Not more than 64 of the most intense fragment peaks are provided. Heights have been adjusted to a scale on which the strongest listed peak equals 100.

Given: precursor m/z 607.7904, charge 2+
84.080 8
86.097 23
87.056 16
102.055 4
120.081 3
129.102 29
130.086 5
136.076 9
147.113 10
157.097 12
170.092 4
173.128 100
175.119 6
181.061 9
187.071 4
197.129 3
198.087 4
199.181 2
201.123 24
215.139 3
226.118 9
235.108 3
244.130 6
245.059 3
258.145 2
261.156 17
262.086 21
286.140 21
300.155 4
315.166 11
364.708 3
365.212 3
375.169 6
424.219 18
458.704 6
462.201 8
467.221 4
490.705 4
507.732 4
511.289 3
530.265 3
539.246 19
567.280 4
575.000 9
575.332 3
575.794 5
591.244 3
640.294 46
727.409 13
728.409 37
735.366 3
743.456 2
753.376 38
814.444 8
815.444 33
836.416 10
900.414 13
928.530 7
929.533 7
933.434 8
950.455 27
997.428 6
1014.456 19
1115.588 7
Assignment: SLNM(+15.99)LTDYNK, confident, 99%
PTMs: oxidation on M4
Monoisotopic mass: 1213.5649 Da
Precursor error: +1.1 ppm
Intensity explained: 67%
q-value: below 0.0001
From protein: 4-aminobutyrate aminotransferase (SMACR_01953, A0A8S8ZN27)
Protein positions: 86-95
Organism: Sordaria macrospora
Neutral mass: 1213.566 Da
Residues whose order the peaks leave open: S1-L2
Annotated peaks:
* 147.113 = y_1
* 261.156 = y_2
* 424.219 = y_3
* 539.246 = y_4
* 640.294 = y_5
* 753.376 = y_6
* 900.414 = y_7
* 1014.456 = y_8
* 507.732 = y_8^2
* 201.123 = b_2
* 315.166 = b_3
* 462.201 = b_4
* 129.102 = y_1-H2O
* 130.086 = y_1-NH3
* 244.130 = y_2-NH3
* 735.366 = y_6-H2O
* 836.416 = y_7-CH4SO
* 950.455 = y_8-CH4SO
* 997.428 = y_8-NH3
* 511.289 = b_5-CH4SO
* 173.128 = a_2
* 575.794 = p-CH4SO^2
* 197.129 = internal LT-H2O
* 215.139 = internal LT
* 262.086 = internal NM(+15.99)
* 375.169 = internal LNM(+15.99)
* 84.080 = imm. K-NH3
* 86.097 = imm. L/I
* 87.056 = imm. N
* 136.076 = imm. Y

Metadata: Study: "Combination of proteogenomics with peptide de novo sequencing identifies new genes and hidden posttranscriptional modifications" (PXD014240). The sample was taken from Sordaria macrospora. Recorded for this sample: strain: R19027 (wild type); genotype: wild type; genome: PRJNA391581; material: mycelium; time: 7 days; medium: BMM liquid medium; method: trypsin digestion, pH 8. enzyme=trypsin.